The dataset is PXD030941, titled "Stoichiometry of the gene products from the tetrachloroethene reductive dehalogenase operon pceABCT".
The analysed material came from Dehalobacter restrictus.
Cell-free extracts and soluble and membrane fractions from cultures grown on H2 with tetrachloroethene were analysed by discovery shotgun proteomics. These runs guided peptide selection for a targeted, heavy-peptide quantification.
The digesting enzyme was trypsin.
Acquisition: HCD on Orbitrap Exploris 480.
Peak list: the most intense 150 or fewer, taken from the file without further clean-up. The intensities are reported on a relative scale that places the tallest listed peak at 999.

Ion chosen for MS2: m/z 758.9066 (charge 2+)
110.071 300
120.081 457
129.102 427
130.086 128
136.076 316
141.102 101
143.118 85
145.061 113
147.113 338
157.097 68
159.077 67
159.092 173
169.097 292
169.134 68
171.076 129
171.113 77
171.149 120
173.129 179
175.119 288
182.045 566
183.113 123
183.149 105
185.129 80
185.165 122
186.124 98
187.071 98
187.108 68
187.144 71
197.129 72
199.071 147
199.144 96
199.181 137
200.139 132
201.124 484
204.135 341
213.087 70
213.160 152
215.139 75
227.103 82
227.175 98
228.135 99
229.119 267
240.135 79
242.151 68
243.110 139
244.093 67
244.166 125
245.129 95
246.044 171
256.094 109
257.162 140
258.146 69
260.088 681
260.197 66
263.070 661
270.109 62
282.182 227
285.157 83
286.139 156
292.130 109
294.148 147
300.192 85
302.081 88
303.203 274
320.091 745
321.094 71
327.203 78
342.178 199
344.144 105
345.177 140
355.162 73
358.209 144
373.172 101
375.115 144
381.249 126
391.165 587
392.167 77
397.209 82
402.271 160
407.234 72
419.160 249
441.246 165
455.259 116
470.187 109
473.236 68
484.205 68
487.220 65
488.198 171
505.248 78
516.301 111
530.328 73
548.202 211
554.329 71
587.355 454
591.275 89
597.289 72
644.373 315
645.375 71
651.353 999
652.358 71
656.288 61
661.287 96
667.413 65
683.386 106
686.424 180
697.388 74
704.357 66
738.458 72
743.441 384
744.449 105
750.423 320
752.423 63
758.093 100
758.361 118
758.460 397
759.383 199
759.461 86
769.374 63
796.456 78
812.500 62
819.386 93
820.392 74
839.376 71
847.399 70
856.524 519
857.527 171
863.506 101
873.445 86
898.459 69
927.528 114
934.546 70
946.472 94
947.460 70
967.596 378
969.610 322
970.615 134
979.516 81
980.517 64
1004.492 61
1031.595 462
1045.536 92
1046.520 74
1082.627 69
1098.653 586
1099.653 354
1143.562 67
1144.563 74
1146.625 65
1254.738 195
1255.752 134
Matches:
1) DM[+15.9949]GVEILVNQVVGK (99%)
Elemental formula: C65H113N17O22S | Theoretical neutral mass: 1515.7967 Da | Precursor error: +1.3 ppm | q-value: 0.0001 | Source protein: NADPH-dependent glutamate synthase (gltA, A0A857DIQ5) | Protein positions: 201-214 | Observed mass: 1515.799 Da | Order not shown by the fragments: D1-M2
Matched peaks:
- y1, 147.113
- y2, 204.135
- y3, 303.203
- y4, 402.271
- y5, 530.328
- y6, 644.373
- y7, 743.441
- y8, 856.524
- y9, 969.610
- y10, 1098.653
- y12, 1254.738
- b2, 263.070
- b3, 320.091
- b4, 419.160
- b5, 548.202
- b6, 661.287
- b8, 873.445
- y1-18, 129.102
- y1-17, 130.086
- y2-18, 186.124
- y2-17, 187.108
- b2-64, 199.071
- b3-64, 256.094
- b3-18, 302.081
- b4-64, 355.162
- b5-64, 484.205
- b6-64, 597.289
- a4, 391.165
- int. GVE, 286.139
- int. LVN, 327.203
- int. VNQ, 342.178
- int. VNQV, 441.246
- int. LVNQ, 455.259
- b3+i, 321.094
- a4+i, 392.167
- y6+i, 645.375
- y7+i, 744.449
- y8+i, 857.527
- y9+i, 970.615
- y10+i, 1099.653
- y12+i, 1255.752
Probably mixed in: SGDLDPAIVPFIM[+15.9949]K, charge 2, m/z 759.90; its peaks: b2 145.061, b3 260.088, y2 294.148, b4 373.172, y3 407.234, b5 488.198, y5 651.353, b7 656.288, y6 750.423, b8 769.374, y7 863.506, y8 934.546, y9 1031.595, y10 1146.625